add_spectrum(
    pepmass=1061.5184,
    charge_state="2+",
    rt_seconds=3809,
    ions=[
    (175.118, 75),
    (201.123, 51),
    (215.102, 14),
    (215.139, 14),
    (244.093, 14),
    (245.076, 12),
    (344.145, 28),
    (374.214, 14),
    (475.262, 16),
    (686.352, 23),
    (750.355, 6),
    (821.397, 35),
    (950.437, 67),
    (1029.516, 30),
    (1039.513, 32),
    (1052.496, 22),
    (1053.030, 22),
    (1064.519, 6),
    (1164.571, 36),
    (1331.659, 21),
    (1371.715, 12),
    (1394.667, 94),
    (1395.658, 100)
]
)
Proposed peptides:
- VN[+0.9840]Q[+0.9840]IGTLTETLEAM[+15.9949]QTAQR (fairly high, 95%)
Mods: deamidation on N2, deamidation on Q3 and oxidation on M14; Explained intensity: 76%; Cleavages seen: 10 of 18; Precursor neutral mass: 2121.022 Da; Residues the ladder does not order: V1-N2, I4-L7, T8-E9, T10-L11, M14-Q15, A17-Q18
Peak assignments:
- y12 13C, 1395.66
- y12, 1394.67
- y1, 175.12
- y8, 950.44
- y10, 1164.57
- y7, 821.40
- prec-64^2+, 1029.52
- b3, 344.15
- y6-64, 686.35
- y4, 475.26
- internal TL, 215.14
- b2, 215.10
- y3, 374.21
- internal N[+0.9840]Q[+0.9840], 245.08
- y6, 750.36

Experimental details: Protein cleavage by trypsin. Instrument: Q Exactive HF.